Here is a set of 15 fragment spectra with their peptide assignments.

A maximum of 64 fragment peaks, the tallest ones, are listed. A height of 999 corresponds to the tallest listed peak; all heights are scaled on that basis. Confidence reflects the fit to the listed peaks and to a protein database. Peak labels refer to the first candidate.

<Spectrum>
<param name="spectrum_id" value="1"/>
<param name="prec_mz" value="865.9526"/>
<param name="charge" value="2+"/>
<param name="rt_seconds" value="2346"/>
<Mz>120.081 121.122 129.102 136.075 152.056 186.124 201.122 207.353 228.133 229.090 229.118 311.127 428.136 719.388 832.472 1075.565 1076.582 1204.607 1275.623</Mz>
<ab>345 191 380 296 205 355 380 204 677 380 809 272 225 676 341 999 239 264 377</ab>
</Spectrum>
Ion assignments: 719.388 (y7), 832.472 (y8), 1075.565 (y10), 1204.607 (y11), 1275.623 (y12), 229.118 (b2), 129.102 (y1-H2O), 201.122 (a2), 228.133 (int LN)
Shortlist:
* EVLNAEGWLSTGDIVK (90%)
Elemental formula: C77H123N19O26 | Theoretical neutral mass: 1729.8887 Da | Precursor error: +1.1 ppm | Cleavages seen: 6 of 15 | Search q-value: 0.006 | Residues the ladder does not order: E1-V2, L3-N4, G7-W8, S10-K16

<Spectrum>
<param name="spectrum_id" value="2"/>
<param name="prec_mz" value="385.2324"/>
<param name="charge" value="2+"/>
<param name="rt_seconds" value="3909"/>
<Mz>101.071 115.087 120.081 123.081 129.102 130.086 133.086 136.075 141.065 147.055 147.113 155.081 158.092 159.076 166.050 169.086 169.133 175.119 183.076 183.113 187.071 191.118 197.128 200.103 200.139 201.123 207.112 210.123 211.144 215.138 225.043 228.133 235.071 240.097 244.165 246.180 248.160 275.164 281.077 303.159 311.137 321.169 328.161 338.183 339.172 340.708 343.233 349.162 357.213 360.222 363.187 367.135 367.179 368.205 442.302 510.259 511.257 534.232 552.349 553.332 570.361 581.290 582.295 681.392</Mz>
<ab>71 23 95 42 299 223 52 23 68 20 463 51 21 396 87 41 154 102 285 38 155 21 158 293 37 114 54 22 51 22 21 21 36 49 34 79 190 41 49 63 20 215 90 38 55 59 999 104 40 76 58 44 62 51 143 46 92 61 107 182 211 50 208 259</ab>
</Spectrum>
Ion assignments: 147.113 (y1), 246.180 (y2), 343.233 (y3), 442.302 (y4), 570.361 (y5), 200.103 (b2), 328.161 (b3), 129.102 (y1-H2O), 130.086 (y1-NH3), 553.332 (y5-NH3), 681.392 (y6-NH3), 183.076 (b2-NH3), 311.137 (b3-NH3), 169.133 (int VP-CO), 197.128 (int VP), 200.139 (int QV-CO), 228.133 (int QV), 101.071 (imm Q)
Shortlist:
* AQQVPVK (99%)
Elemental formula: C34H60N10O10 | Theoretical neutral mass: 768.4494 Da | Precursor error: +1.1 ppm | Cleavages seen: 5 of 6 | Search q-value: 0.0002 | Residues the ladder does not order: A1-Q2

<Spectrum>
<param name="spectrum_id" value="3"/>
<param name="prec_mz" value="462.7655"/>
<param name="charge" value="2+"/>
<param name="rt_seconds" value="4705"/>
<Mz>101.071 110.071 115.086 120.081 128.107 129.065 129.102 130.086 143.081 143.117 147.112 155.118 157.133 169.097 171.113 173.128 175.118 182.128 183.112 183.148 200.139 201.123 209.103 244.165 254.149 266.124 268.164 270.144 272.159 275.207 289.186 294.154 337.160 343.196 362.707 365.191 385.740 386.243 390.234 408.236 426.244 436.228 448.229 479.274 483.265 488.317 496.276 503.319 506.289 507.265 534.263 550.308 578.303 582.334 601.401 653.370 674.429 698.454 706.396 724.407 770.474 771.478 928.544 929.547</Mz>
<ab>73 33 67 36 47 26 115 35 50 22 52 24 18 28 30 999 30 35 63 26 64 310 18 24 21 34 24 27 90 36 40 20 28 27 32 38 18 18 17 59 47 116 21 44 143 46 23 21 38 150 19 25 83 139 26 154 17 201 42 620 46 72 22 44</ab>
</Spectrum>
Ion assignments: 147.112 (y1), 289.186 (y3), 426.244 (y4), 483.265 (y5), 582.334 (y6), 653.370 (y7), 724.407 (y8), 362.707 (y8²⁺), 201.123 (b2), 272.159 (b3), 343.196 (b4), 129.102 (y1-H2O), 130.086 (y1-NH3), 200.139 (y2-H2O), 408.236 (y4-H2O), 183.112 (b2-H2O), 254.149 (b3-H2O), 173.128 (a2), 244.165 (a3), 115.086 (int AA-CO), 143.081 (int AA), 143.117 (int VA-CO), 171.113 (int VA), 209.103 (int HA), 266.124 (int GHA), 294.154 (int VGH), 337.160 (int GHAA), 365.191 (int AVGH), 110.071 (imm H)
Shortlist:
* TVAAVGHAAK (99%)
Elemental formula: C40H69N13O12 | Theoretical neutral mass: 923.5189 Da | Precursor error: -2.6 ppm | Cleavages seen: 7 of 9 | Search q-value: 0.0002 | Residues the ladder does not order: T1-V2

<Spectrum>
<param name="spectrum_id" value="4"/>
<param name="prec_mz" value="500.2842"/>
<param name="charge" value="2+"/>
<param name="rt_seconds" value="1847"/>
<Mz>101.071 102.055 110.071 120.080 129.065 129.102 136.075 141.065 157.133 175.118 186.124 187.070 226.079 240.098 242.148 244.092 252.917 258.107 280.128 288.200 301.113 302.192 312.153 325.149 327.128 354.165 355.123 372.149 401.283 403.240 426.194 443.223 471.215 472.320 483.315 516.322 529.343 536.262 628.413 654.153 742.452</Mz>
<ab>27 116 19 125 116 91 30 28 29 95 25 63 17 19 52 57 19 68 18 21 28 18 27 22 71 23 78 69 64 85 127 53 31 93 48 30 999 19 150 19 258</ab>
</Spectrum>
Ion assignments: 175.118 (y1), 288.200 (y2), 401.283 (y3), 472.320 (y4), 529.343 (y5), 628.413 (y6), 742.452 (y7), 129.065 (b2), 258.107 (b3), 372.149 (b4), 471.215 (b5), 240.098 (b3-H2O), 355.123 (b4-NH3), 101.071 (a2), 443.223 (a5), 187.070 (int GE), 226.079 (int EN-H2O), 242.148 (int GAL), 244.092 (int EN), 301.113 (int GEN), 102.055 (imm E)
Shortlist:
* AGENVGALLR (99%)
Elemental formula: C42H74N14O14 | Theoretical neutral mass: 998.5509 Da | Precursor error: +3.0 ppm | Cleavages seen: 8 of 9 | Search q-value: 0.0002 | Residues the ladder does not order: A1-G2

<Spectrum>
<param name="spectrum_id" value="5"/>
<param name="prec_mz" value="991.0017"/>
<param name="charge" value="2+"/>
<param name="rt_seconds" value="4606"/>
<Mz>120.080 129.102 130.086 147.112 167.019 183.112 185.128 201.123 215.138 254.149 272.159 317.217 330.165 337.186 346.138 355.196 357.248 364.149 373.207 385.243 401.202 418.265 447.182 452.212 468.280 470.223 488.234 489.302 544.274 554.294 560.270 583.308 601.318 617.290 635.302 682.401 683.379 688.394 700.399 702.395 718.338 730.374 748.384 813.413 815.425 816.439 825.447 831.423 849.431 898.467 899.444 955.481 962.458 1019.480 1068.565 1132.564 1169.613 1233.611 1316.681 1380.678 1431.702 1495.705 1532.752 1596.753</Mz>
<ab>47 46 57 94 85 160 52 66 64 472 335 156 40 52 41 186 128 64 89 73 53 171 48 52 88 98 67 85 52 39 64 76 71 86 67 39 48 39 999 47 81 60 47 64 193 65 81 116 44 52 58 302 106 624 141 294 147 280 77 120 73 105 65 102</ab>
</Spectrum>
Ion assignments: 147.112 (y1), 317.217 (y3), 418.265 (y4), 489.302 (y5), 700.399 (y7), 815.425 (y8), 962.458 (y9), 1019.480 (y10), 1132.564 (y11), 1233.611 (y12), 1380.678 (y13), 1495.705 (y14), 1596.753 (y15), 201.123 (b2), 272.159 (b3), 385.243 (b4), 601.318 (b6), 748.384 (b7), 849.431 (b8), 129.102 (y1-H2O), 130.086 (y1-NH3), 955.481 (y10-CH4SO), 1068.565 (y11-CH4SO), 1169.613 (y12-CH4SO), 1316.681 (y13-CH4SO), 1431.702 (y14-CH4SO), 1532.752 (y15-CH4SO), 183.112 (b2-H2O), 254.149 (b3-H2O), 468.280 (b5-H2O), 583.308 (b6-H2O), 730.374 (b7-H2O), 831.423 (b8-H2O), 357.248 (a4), 185.128 (int AL), 215.138 (int LT), 330.165 (int LTD), 346.138 (int TDF-H2O), 364.149 (int TDF), 373.207 (int SALT), 401.202 (int ALTD), 554.294 (int PNATGL), 120.080 (imm F)
Shortlist:
* ISALTDFTLGM(+15.99)DPNATGLK (99%)
Elemental formula: C86H141N21O30S | Theoretical neutral mass: 1979.9874 Da | Precursor error: +0.7 ppm | Cleavages seen: 15 of 18 | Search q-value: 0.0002 | Residues the ladder does not order: I1-S2, P13-N14, G17-L18

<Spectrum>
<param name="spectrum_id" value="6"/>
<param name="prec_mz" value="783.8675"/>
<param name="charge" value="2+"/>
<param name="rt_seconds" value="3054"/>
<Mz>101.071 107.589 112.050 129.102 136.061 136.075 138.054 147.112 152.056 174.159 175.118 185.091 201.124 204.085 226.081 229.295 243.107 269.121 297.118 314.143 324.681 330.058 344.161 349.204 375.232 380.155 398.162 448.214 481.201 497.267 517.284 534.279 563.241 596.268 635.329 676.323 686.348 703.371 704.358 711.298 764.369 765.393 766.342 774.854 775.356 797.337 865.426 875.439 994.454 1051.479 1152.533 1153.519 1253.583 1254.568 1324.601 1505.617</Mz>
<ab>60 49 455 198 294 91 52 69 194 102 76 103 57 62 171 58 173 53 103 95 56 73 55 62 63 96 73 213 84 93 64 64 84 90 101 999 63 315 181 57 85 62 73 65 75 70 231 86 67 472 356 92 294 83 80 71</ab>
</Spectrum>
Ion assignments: 147.112 (y1), 349.204 (y3), 534.279 (y5), 635.329 (y6), 764.369 (y7), 865.426 (y8), 994.454 (y9), 1051.479 (y10), 1152.533 (y11), 1253.583 (y12), 1324.601 (y13), 243.107 (b2), 314.143 (b3), 129.102 (y1-H2O), 226.081 (b2-NH3), 297.118 (b3-NH3), 398.162 (b4-NH3), 101.071 (a1), 774.854 (precursor-H2O²⁺), 775.356 (precursor-NH3²⁺)
Shortlist:
* QNATTGETETNATTK (99%)
Elemental formula: C61H103N19O29 | Theoretical neutral mass: 1565.7169 Da | Precursor error: +2.3 ppm | Cleavages seen: 11 of 14 | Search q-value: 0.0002 | Residues the ladder does not order: Q1-N2, N11-A12

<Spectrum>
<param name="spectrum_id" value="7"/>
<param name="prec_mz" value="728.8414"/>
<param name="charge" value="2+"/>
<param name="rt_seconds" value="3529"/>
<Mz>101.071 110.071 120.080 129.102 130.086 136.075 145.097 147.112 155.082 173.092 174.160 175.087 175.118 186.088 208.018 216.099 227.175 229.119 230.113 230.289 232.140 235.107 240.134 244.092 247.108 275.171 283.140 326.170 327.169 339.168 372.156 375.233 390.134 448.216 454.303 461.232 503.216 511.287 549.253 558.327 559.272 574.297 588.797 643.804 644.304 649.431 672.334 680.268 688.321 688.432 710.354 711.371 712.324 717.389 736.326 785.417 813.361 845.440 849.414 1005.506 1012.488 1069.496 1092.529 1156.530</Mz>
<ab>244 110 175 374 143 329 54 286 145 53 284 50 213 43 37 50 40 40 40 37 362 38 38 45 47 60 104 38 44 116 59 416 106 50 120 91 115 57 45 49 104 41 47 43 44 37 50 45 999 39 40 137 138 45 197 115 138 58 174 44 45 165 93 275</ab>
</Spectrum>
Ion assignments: 147.112 (y1), 275.171 (y2), 461.232 (y4), 736.326 (y6), 849.414 (y7), 1069.496 (y9), 1156.530 (y10), 173.092 (b2), 129.102 (y1-H2O), 130.086 (y1-NH3), 672.334 (y6-CH4SO), 785.417 (y7-CH4SO), 1092.529 (y10-CH4SO), 155.082 (b2-H2O), 283.140 (b3-H2O), 145.097 (a2), 101.071 (imm Q), 136.075 (imm Y)
Shortlist:
* ATQSGYIM(+15.99)QGEQK (99%)
Elemental formula: C60H97N17O23S | Theoretical neutral mass: 1455.6664 Da | Precursor error: +1.3 ppm | Cleavages seen: 8 of 12 | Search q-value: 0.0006 | Residues the ladder does not order: A1-T2, G5-Y6, M8-Q9, G10-E11

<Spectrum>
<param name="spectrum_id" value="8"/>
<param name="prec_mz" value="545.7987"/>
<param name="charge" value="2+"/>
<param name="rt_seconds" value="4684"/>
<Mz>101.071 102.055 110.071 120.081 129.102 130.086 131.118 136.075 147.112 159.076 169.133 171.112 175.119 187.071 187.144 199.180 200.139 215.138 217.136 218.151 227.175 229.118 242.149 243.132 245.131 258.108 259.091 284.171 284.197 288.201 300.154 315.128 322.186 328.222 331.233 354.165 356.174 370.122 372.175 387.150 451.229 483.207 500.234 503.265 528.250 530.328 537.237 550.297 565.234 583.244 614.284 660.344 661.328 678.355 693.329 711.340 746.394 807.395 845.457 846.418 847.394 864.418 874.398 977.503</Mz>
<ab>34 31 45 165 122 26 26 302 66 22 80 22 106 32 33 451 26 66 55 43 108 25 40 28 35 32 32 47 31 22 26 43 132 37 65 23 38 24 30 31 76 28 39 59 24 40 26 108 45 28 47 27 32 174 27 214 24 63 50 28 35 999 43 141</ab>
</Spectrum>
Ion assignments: 175.119 (y1), 322.186 (y2), 451.229 (y3), 550.297 (y4), 678.355 (y5), 807.395 (y6), 864.418 (y7), 977.503 (y8), 227.175 (b2), 284.197 (b3), 660.344 (y5-H2O), 661.328 (y5-NH3), 847.394 (y7-NH3), 199.180 (a2), 159.076 (int GE-CO), 171.112 (int LG), 187.071 (int GE), 229.118 (int VE), 258.108 (int EQ), 300.154 (int LGE), 315.128 (int GEQ), 101.071 (imm Q), 102.055 (imm E), 120.081 (imm F)
Shortlist:
* LLGEQVEFR (99%)
Elemental formula: C49H79N13O15 | Theoretical neutral mass: 1089.5819 Da | Precursor error: +0.9 ppm | Cleavages seen: 8 of 8 | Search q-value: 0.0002 | Residues the ladder does not order: none

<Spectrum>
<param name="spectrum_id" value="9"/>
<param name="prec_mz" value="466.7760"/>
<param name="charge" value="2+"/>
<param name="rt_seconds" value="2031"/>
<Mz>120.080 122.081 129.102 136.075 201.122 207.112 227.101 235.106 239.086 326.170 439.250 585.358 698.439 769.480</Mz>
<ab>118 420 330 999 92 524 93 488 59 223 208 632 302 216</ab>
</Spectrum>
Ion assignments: 585.358 (y5), 698.439 (y6), 769.480 (y7), 235.106 (b2), 129.102 (y1-H2O), 207.112 (a2), 227.101 (int PE), 326.170 (int PEV), 136.075 (imm Y)
Shortlist:
* YALPEVIK (90%)
Elemental formula: C45H73N9O12 | Theoretical neutral mass: 931.5379 Da | Precursor error: -0.5 ppm | Cleavages seen: 3 of 7 | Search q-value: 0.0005 | Residues the ladder does not order: P4-K8

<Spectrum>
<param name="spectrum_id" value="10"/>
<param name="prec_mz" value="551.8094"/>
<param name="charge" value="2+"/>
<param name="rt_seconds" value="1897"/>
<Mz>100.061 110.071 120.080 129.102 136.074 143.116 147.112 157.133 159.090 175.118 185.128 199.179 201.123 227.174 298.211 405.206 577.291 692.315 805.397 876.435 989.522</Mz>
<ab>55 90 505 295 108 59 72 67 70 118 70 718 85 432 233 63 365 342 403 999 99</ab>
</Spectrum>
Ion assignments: 175.118 (y1), 405.206 (y3), 577.291 (y5), 692.315 (y6), 805.397 (y7), 876.435 (y8), 989.522 (y9), 227.174 (b2), 298.211 (b3), 199.179 (a2), 157.133 (int LA-CO), 185.128 (int LA)
Shortlist:
* ILALDTATER (99%)
Elemental formula: C47H83N13O17 | Theoretical neutral mass: 1101.6030 Da | Precursor error: +1.1 ppm | Cleavages seen: 7 of 9 | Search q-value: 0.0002 | Residues the ladder does not order: T6-A7, T8-E9

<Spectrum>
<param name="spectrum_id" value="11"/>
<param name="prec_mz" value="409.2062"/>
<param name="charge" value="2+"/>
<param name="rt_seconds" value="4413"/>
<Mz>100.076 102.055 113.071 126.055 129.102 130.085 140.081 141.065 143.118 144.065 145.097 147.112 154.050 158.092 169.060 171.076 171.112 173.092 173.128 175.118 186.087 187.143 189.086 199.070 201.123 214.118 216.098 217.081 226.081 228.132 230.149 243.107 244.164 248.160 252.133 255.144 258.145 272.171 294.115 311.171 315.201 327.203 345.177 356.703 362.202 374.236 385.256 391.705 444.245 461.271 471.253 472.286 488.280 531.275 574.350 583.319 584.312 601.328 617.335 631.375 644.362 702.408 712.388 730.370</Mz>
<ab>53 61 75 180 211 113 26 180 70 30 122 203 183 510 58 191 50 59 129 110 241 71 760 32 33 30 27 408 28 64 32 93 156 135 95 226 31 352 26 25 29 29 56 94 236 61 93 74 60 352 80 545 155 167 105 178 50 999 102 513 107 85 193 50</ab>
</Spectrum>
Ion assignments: 175.118 (y1), 272.171 (y2), 385.256 (y3), 472.286 (y4), 601.328 (y5), 730.370 (y6), 217.081 (b2), 158.092 (y1-NH3), 255.144 (y2-NH3), 228.132 (y4-NH3²⁺), 583.319 (y5-H2O), 199.070 (b2-H2O), 189.086 (a2), 173.128 (int SL-CO), 201.123 (int SL), 102.055 (imm E)
Shortlist:
* SEESLPR (99%)
Elemental formula: C33H56N10O14 | Theoretical neutral mass: 816.3977 Da | Precursor error: +0.1 ppm | Cleavages seen: 6 of 6 | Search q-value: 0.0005 | Residues the ladder does not order: none

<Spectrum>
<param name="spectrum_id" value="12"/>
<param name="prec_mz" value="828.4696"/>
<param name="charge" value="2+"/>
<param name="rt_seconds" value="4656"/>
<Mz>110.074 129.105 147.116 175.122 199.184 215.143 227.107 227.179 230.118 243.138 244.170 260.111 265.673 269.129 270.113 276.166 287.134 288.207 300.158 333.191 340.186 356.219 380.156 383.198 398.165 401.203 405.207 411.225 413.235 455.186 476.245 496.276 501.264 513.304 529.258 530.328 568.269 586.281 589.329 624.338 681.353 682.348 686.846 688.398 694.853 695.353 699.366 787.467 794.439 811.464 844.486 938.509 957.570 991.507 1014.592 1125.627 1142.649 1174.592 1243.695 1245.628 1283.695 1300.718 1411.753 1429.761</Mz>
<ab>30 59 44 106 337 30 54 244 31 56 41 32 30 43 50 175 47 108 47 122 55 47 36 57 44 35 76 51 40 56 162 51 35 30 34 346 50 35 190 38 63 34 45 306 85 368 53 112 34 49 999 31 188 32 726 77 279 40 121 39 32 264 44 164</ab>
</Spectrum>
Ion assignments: 276.166 (y2), 405.207 (y3), 476.245 (y4), 589.329 (y5), 688.398 (y6), 787.467 (y7), 844.486 (y8), 957.570 (y9), 1014.592 (y10), 1142.649 (y11), 1243.695 (y12), 1300.718 (y13), 1429.761 (y14), 356.219 (b3), 413.235 (b4), 699.366 (b7), 1125.627 (y11-NH3), 1283.695 (y13-NH3), 1411.753 (y14-H2O), 496.276 (b5-H2O), 624.338 (b6-H2O), 681.353 (b7-H2O), 794.439 (b8-H2O), 287.134 (int GTQ), 401.203 (int LEGT)
Shortlist:
* LLEGTQGIGVVLAETR (99%)
Elemental formula: C72H126N20O24 | Theoretical neutral mass: 1654.9254 Da | Precursor error: -0.4 ppm | Cleavages seen: 13 of 15 | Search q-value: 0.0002 | Residues the ladder does not order: T15-R16

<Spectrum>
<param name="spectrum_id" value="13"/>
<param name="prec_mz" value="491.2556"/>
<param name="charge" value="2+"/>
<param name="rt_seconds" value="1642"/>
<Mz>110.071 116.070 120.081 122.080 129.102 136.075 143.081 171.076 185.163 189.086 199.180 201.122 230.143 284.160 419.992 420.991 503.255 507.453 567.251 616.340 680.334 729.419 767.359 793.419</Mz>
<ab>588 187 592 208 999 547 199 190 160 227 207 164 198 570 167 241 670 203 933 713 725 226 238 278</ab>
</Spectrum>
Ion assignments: 567.251 (y5), 680.334 (y6), 793.419 (y7), 189.086 (b2), 503.255 (y5-CH4SO), 616.340 (y6-CH4SO), 171.076 (b2-H2O), 284.160 (b3-H2O)
Shortlist:
* STLLSM(+15.99)ASR (90%)
Elemental formula: C39H72N12O15S | Theoretical neutral mass: 980.4961 Da | Precursor error: +0.6 ppm | Cleavages seen: 3 of 8 | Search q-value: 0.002 | Residues the ladder does not order: S1-T2, S5-R9

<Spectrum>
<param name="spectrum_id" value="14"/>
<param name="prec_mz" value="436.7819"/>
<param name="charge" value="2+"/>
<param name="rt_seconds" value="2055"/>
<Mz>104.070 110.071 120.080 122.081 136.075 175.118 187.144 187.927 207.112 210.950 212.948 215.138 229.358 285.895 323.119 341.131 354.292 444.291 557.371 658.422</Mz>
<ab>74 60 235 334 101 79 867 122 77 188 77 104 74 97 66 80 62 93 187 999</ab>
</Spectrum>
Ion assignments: 175.118 (y1), 444.291 (y4), 557.371 (y5), 658.422 (y6), 215.138 (b2), 187.144 (a2)
Shortlist:
* TITLGVLR (99%)
Elemental formula: C39H73N11O11 | Theoretical neutral mass: 871.5491 Da | Precursor error: +0.2 ppm | Cleavages seen: 4 of 7 | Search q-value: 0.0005 | Residues the ladder does not order: T1-I2, G5-L7

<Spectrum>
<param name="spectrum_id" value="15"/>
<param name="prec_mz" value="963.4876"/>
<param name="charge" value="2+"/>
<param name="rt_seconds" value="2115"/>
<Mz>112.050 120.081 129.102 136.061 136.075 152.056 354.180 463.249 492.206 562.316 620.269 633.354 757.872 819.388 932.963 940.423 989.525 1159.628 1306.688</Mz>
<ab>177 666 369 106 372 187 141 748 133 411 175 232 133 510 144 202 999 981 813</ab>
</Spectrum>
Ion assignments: 463.249 (y4), 562.316 (y5), 633.354 (y6), 989.525 (y10), 1159.628 (y12), 1306.688 (y13), 492.206 (b5), 620.269 (b6), 129.102 (y1-H2O), 120.081 (imm F)
Shortlist:
* FTDGAQFGLGAEVAVSTQK (90%)
Elemental formula: C85H132N22O29 | Theoretical neutral mass: 1924.9531 Da | Precursor error: +3.9 ppm | Cleavages seen: 7 of 18 | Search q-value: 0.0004 | Residues the ladder does not order: F1-A5, G8-L9, G10-V13, S16-K19

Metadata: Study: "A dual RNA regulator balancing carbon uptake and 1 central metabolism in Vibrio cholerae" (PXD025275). The material is from Vibrio cholerae O1 biovar El Tor str. N16961. Sample conditions: material: cell lysate immunoprecipitate; genotype: wild type with SPA-tagged vcdP over-expression plasmid; treatment: anti-FLAG pull-down; medium: LB; time: mid-log phase. Cleavage enzyme: trypsin. Mass spectrometer Q Exactive Plus, fragmentation HCD.